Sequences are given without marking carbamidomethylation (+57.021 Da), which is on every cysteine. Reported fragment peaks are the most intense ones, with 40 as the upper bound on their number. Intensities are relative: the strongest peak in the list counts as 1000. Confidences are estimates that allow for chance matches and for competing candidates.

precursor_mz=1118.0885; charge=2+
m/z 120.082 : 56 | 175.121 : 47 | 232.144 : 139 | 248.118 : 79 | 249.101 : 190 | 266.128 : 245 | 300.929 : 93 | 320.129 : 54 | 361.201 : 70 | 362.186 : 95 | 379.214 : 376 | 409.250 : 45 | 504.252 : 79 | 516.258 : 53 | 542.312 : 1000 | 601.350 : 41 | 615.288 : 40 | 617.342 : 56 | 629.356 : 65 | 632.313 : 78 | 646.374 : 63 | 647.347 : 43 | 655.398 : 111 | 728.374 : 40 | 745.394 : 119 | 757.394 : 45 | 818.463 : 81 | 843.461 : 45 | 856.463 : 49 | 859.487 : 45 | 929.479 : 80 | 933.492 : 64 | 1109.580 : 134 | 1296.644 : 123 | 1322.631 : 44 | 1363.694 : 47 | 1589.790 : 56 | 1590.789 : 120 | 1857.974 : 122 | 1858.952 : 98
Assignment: QHLPGLPEEYLDLFFSTTK (fairly high, 90%)
Elemental formula: C105H155N23O31 | Error: +16.3 ppm | Protein: Septation ring formation regulator EzrA (ezrA, A0AAW9JUH8) | Location: 438-456 | Species: Carnobacterium maltaromaticum | Order not shown by the fragments: Q1-H2, P4-L6, P7-E8, E9-K19
Ions assigned:
m/z 120.082 : 56 [imm. F] | 175.121 : 47 [n/a] | 232.144 : 139 [n/a] | 248.118 : 79 [b2-H2O] | 249.101 : 190 [b2-NH3] | 266.128 : 245 [b2] | 300.929 : 93 [n/a] | 320.129 : 54 [n/a] | 361.201 : 70 [b3-H2O] | 362.186 : 95 [b3-NH3] | 379.214 : 376 [b3] | 409.250 : 45 [n/a] | 504.252 : 79 [n/a] | 516.258 : 53 [b5-NH3] | 542.312 : 1000 [n/a] | 601.350 : 41 [n/a] | 615.288 : 40 [n/a] | 617.342 : 56 [n/a] | 629.356 : 65 [n/a] | 632.313 : 78 [n/a] | 646.374 : 63 [b6] | 647.347 : 43 [n/a] | 655.398 : 111 [n/a] | 728.374 : 40 [n/a] | 745.394 : 119 [n/a] | 757.394 : 45 [n/a] | 818.463 : 81 [n/a] | 843.461 : 45 [n/a] | 856.463 : 49 [n/a] | 859.487 : 45 [n/a] | 929.479 : 80 [n/a] | 933.492 : 64 [n/a] | 1109.580 : 134 [precursor-NH3(2+)] | 1296.644 : 123 [n/a] | 1322.631 : 44 [n/a] | 1363.694 : 47 [y11] | 1589.790 : 56 [y13] | 1590.789 : 120 [n/a] | 1857.974 : 122 [n/a] | 1858.952 : 98 [n/a]

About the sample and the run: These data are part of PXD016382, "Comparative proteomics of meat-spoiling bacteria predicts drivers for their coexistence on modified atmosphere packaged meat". Protein cleavage by trypsin. Note that the data were acquired on Q Exactive HF-X with HCD fragmentation.